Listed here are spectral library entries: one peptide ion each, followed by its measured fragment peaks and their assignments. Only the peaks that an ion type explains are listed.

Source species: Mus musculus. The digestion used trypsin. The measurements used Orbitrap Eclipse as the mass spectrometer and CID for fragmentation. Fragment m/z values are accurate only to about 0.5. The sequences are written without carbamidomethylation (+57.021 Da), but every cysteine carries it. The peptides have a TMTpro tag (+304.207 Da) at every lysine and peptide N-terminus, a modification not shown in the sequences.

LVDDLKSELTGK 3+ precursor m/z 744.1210
```
{"mz": 418.36, "i": 0.33} b1
{"mz": 451.36, "i": 0.43} y1
{"mz": 508.35, "i": 0.34} y2
{"mz": 609.33, "i": 0.58} y3
{"mz": 632.38, "i": 0.47} b3
{"mz": 647.18, "i": 0.88} b6++
{"mz": 686.12, "i": 0.63} y7++
{"mz": 722.46, "i": 0.47} y4
{"mz": 800.32, "i": 0.81} y9++
{"mz": 811.77, "i": 1.00} b9++
{"mz": 862.35, "i": 0.51} b10++
{"mz": 938.63, "i": 0.69} y6
{"mz": 939.66, "i": 0.34} y6 iso1
```
Match probability: 99%